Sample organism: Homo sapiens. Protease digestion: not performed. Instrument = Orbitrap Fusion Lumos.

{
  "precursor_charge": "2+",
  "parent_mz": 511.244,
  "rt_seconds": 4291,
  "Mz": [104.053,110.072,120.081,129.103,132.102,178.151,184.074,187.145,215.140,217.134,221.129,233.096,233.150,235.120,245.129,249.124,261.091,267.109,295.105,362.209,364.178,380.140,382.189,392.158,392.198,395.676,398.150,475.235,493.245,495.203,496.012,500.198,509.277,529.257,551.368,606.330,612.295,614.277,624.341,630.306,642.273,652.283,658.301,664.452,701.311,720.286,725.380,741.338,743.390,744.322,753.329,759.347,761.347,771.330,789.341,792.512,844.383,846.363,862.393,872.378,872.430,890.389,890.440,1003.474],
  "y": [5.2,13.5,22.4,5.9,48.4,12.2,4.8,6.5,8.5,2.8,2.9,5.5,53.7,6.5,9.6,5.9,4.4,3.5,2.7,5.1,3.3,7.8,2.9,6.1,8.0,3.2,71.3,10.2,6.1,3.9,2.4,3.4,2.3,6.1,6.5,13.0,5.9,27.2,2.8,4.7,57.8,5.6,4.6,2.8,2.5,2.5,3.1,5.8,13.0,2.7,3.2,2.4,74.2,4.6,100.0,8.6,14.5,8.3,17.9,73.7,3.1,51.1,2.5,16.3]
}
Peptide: MEHPFFTL, 99%
Calculated mass: 1020.4739 Da
Cleavages seen: 7 of 7
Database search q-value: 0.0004
Protein match: Dual specificity mitogen-activated protein kinase kinase 3 (MAP2K3, P46734)
Position in protein: 320-327
Taxon: Homo sapiens
Observed mass: 1020.473 Da
Residues whose order the peaks leave open: none
Annotated peaks: imm. M at 104.053 | imm. H at 110.072 | imm. F at 120.081 | y1 at 132.102 | y2-H2O at 215.140 | PF-CO internal at 217.134 | FT-CO internal at 221.129 | a2 at 233.096 | y2 at 233.150 | HP internal at 235.120 | PF internal at 245.129 | FT internal at 249.124 | b2 at 261.091 | EH internal at 267.109 | y3-H2O at 362.209 | b3-H2O at 380.140 | HPF internal at 382.189 | PFF internal at 392.198 | b3 at 398.150 | PFFT internal at 493.245 | b4 at 495.203 | y4-H2O at 509.277 | HPFF internal at 529.257 | y5-H2O at 606.330 | a5 at 614.277 | y5 at 624.341 | b5 at 642.273 | y6-H2O at 743.390 | a6 at 761.347 | b6-H2O at 771.330 | b6 at 789.341 | a7 at 862.393 | b7-H2O at 872.378 | y7-H2O at 872.430 | b7 at 890.389 | y7 at 890.440